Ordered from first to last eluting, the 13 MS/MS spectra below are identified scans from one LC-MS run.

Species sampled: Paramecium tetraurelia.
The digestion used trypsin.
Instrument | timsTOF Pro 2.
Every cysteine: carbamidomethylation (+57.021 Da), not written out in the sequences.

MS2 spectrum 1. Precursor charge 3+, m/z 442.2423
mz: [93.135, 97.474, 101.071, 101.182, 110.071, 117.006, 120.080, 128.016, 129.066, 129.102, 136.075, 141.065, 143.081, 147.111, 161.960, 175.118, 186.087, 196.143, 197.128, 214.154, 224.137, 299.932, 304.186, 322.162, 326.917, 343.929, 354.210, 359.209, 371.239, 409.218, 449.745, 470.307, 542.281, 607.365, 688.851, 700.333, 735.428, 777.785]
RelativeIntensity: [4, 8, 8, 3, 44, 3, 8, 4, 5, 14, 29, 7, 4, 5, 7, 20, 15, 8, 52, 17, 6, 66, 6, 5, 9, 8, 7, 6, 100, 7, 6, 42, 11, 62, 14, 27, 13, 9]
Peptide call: QLANYQHVPVR [99%]
Ions assigned: [(175.118, "y1"), (371.239, "y3"), (470.307, "y4"), (607.365, "y5"), (304.186, "y5++"), (735.428, "y6"), (449.745, "y7++"), (542.281, "y9++"), (354.210, "y3-NH3"), (224.137, "b2-H2O"), (409.218, "b4-H2O"), (700.333, "b6-H2O"), (101.071, "a1"), (214.154, "a2"), (186.087, "AN internal"), (197.128, "VP internal"), (110.071, "immonium H"), (136.075, "immonium Y")]

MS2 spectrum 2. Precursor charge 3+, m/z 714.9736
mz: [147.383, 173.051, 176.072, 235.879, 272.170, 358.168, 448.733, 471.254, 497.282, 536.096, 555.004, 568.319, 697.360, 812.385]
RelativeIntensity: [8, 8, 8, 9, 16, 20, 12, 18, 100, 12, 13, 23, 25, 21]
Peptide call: TQQIEQEDDDEDEAPQPR [90%]
Ions assigned: [(272.170, "y2"), (497.282, "y4"), (568.319, "y5"), (697.360, "y6"), (812.385, "y7"), (358.168, "b3"), (471.254, "b4")]

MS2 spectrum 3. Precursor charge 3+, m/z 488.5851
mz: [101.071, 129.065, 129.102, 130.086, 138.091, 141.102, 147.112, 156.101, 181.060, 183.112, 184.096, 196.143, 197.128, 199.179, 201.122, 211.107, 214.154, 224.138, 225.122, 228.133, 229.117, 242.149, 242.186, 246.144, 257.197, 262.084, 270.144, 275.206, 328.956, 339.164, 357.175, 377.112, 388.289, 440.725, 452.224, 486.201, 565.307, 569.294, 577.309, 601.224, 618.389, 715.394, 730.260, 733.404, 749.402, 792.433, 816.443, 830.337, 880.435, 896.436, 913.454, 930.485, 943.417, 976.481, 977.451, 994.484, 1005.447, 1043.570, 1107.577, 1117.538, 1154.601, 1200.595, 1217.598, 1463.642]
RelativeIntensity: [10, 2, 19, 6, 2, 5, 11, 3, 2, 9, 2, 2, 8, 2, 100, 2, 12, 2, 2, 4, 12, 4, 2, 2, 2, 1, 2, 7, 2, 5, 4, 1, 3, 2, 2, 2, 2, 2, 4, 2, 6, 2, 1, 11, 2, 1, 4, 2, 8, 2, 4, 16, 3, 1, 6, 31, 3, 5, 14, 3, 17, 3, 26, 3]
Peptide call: DLQINM[Oxidation]DETLKK [99%]
Ions assigned: [(147.112, "y1"), (275.206, "y2"), (388.289, "y3"), (733.404, "y6"), (880.435, "y7"), (440.725, "y7++"), (994.484, "y8"), (1107.577, "y9"), (229.117, "b2"), (357.175, "b3"), (129.102, "y1-H2O"), (130.086, "y1-NH3"), (257.197, "y2-H2O"), (715.394, "y6-H2O"), (816.443, "y7-CH4SO"), (930.485, "y8-CH4SO"), (976.481, "y8-H2O"), (977.451, "y8-NH3"), (1043.570, "y9-CH4SO"), (211.107, "b2-H2O"), (339.164, "b3-H2O"), (201.122, "a2"), (214.154, "LQ-CO internal"), (228.133, "IN internal"), (242.149, "LQ internal"), (242.186, "LK internal"), (262.084, "NM[Oxidation] internal"), (377.112, "NM[Oxidation]D internal"), (101.071, "immonium Q")]

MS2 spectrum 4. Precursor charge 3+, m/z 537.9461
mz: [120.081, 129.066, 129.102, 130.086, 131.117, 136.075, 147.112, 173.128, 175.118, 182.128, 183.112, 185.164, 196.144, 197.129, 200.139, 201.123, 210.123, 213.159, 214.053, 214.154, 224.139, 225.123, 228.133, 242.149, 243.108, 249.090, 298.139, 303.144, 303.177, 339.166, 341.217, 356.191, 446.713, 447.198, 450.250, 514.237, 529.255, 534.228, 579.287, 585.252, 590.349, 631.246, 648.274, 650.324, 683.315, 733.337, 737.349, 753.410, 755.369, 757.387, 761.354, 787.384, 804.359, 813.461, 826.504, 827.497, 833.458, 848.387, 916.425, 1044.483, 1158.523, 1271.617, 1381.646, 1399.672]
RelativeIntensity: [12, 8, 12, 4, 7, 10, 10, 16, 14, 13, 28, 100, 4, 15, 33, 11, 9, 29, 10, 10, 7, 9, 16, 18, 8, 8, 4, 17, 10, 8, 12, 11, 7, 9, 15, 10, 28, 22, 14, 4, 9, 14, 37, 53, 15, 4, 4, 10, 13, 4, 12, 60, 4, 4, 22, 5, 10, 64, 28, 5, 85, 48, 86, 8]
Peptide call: VIQLNQEHAEFQR [99%]
Ions assigned: [(175.118, "y1"), (303.177, "y2"), (579.287, "y4"), (650.324, "y5"), (787.384, "y6"), (916.425, "y7"), (1044.483, "y8"), (1158.523, "y9"), (1271.617, "y10"), (1399.672, "y11"), (213.159, "b2"), (341.217, "b3"), (514.237, "y8-NH3++"), (1381.646, "y11-H2O"), (185.164, "a2"), (200.139, "LN-CO internal"), (214.154, "IQ-CO internal"), (228.133, "LN internal"), (242.149, "IQ internal"), (243.108, "NQ internal"), (356.191, "QLN internal"), (120.081, "immonium F")]

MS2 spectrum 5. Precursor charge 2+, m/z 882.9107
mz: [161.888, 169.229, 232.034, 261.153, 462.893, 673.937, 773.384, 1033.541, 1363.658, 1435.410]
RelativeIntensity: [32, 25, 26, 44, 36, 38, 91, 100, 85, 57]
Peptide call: ANSESNEFINNNGINK [90%]
Ions assigned: [(261.153, "y2"), (773.384, "y7"), (1033.541, "y9"), (1363.658, "y12")]

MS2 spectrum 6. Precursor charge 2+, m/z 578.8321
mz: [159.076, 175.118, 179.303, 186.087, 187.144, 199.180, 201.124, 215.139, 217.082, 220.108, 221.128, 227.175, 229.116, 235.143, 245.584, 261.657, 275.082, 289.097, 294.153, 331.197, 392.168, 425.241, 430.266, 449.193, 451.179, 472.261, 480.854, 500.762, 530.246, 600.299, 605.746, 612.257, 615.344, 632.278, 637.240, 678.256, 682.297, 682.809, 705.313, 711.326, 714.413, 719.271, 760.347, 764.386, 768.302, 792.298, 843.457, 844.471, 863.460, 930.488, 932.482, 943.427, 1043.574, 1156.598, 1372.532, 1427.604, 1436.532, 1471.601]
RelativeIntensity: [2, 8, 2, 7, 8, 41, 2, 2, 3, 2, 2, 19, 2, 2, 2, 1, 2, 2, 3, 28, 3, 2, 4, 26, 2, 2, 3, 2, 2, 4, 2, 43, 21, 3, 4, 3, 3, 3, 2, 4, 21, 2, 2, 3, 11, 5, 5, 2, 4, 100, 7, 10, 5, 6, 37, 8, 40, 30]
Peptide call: ILSEVGQVPSK [99%]
Ions assigned: [(331.197, "y3"), (430.266, "y4"), (615.344, "y6"), (714.413, "y7"), (843.457, "y8"), (930.488, "y9"), (1043.574, "y10"), (227.175, "b2"), (425.241, "b4-H2O"), (199.180, "a2"), (186.087, "GQ internal"), (201.124, "LS internal"), (217.082, "SE internal"), (229.116, "EV internal")]

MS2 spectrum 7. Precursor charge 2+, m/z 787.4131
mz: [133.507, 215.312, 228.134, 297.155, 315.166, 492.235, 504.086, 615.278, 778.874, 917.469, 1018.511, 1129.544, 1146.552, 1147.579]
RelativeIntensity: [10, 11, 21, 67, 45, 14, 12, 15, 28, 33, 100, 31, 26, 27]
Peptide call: LNSIQTGGSLGENVGK [90%]
Ions assigned: [(917.469, "y10"), (1018.511, "y11"), (228.134, "b2"), (315.166, "b3"), (1129.544, "y12-NH3"), (297.155, "b3-H2O")]

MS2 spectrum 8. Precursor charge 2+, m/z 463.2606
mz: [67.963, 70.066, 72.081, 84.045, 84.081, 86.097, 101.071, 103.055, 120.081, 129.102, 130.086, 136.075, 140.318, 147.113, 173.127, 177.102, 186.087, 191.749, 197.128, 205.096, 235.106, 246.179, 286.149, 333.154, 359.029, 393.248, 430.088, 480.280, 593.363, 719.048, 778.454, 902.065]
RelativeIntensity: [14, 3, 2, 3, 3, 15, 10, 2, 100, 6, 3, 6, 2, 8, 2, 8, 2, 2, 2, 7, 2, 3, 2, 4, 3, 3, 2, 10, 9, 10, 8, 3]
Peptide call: FGQISFVK [99%]
Ions assigned: [(147.113, "y1"), (246.179, "y2"), (393.248, "y3"), (480.280, "y4"), (593.363, "y5"), (205.096, "b2"), (333.154, "b3"), (129.102, "y1-H2O"), (130.086, "y1-NH3"), (177.102, "a2"), (186.087, "GQ internal"), (235.106, "SF internal"), (72.081, "immonium V"), (84.045, "immonium Q-NH3"), (84.081, "immonium K-NH3"), (86.097, "immonium L/I"), (101.071, "immonium Q"), (120.081, "immonium F")]

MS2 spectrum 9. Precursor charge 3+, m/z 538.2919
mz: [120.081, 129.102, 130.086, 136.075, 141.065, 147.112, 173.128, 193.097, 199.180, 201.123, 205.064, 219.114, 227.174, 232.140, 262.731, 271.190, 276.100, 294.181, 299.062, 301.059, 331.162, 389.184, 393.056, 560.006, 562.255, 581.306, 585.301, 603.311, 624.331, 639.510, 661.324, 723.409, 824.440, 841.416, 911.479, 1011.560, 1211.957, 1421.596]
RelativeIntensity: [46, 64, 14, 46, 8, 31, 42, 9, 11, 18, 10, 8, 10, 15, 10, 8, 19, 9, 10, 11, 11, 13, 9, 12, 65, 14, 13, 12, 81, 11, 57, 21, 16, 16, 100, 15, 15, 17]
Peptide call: M[Oxidation]GALITVSTVSDKFK [99%]
Ions assigned: [(147.112, "y1"), (294.181, "y2"), (624.331, "y5"), (723.409, "y6"), (824.440, "y7"), (911.479, "y8"), (205.064, "b2"), (276.100, "b3"), (389.184, "b4"), (603.311, "b6"), (129.102, "y1-H2O"), (130.086, "y1-NH3"), (141.065, "b2-CH4SO"), (585.301, "b6-H2O"), (173.128, "TV-CO internal"), (199.180, "LI-CO internal"), (201.123, "TV internal"), (227.174, "LI internal"), (331.162, "SDK internal"), (120.081, "immonium F")]

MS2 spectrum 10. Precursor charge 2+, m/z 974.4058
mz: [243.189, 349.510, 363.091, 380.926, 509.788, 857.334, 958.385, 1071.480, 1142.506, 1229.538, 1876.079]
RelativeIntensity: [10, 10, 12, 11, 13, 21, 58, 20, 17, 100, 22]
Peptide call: CSDAADVSALTSSNCFDK [90%]
Ions assigned: [(857.334, "y7"), (958.385, "y8"), (1071.480, "y9"), (1142.506, "y10"), (1229.538, "y11"), (363.091, "b3")]

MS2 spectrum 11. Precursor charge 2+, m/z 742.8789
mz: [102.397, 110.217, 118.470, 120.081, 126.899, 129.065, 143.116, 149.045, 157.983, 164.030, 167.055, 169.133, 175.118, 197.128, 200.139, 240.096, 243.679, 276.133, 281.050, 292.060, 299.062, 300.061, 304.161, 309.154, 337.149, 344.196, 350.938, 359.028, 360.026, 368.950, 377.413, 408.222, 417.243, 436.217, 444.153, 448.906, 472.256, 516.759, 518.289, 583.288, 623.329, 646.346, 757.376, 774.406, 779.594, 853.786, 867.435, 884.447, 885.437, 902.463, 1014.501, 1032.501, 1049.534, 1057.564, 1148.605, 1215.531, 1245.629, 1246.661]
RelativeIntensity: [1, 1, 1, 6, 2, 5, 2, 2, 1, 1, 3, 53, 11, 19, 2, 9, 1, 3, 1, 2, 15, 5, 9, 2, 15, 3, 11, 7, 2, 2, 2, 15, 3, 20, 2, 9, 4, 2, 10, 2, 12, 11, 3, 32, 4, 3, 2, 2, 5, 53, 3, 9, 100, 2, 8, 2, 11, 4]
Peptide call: [Gln->pyro-Glu]-QQPVFQQQTLER [99%]
Ions assigned: [(175.118, "y1"), (304.161, "y2"), (417.243, "y3"), (518.289, "y4"), (646.346, "y5"), (774.406, "y6"), (902.463, "y7"), (1049.534, "y8"), (1148.605, "y9"), (623.329, "y10++"), (240.096, "b2"), (337.149, "b3"), (436.217, "b4"), (583.288, "b5"), (757.376, "y6-NH3"), (884.447, "y7-H2O"), (885.437, "y7-NH3"), (1032.501, "y8-NH3"), (516.759, "y8-NH3++"), (309.154, "a3"), (408.222, "a4"), (169.133, "PV-CO internal"), (197.128, "PV internal"), (276.133, "FQ internal"), (344.196, "PVF internal"), (472.256, "QPVF internal"), (120.081, "immonium F")]

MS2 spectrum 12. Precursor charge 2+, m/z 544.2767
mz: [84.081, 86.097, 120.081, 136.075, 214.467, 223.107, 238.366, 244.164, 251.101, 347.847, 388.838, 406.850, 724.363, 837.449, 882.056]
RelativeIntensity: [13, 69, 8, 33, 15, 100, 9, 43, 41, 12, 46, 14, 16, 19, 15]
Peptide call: SYIFEGFPK [90%]
Ions assigned: [(244.164, "y2"), (724.363, "y6"), (837.449, "y7"), (251.101, "b2"), (223.107, "a2"), (84.081, "immonium K-NH3"), (86.097, "immonium L/I"), (120.081, "immonium F"), (136.075, "immonium Y")]

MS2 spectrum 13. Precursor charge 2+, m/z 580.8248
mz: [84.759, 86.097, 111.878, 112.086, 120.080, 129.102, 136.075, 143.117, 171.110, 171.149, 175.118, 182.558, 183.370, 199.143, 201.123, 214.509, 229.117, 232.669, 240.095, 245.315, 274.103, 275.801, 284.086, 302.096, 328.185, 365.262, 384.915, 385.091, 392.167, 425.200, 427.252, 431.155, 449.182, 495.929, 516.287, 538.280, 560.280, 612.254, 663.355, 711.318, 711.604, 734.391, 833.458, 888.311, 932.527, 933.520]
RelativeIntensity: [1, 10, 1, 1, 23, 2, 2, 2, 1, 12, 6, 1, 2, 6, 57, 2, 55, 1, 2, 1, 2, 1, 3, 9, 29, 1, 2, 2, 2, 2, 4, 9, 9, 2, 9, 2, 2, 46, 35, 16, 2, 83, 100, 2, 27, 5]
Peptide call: DIVVAFNNLR [99%]
Ions assigned: [(175.118, "y1"), (516.287, "y4"), (663.355, "y5"), (734.391, "y6"), (833.458, "y7"), (932.527, "y8"), (229.117, "b2"), (328.185, "b3"), (427.252, "b4"), (201.123, "a2"), (143.117, "VA-CO internal"), (171.110, "VA internal"), (171.149, "VV-CO internal"), (199.143, "VV internal"), (86.097, "immonium L/I"), (112.086, "immonium R-NH3"), (120.080, "immonium F")]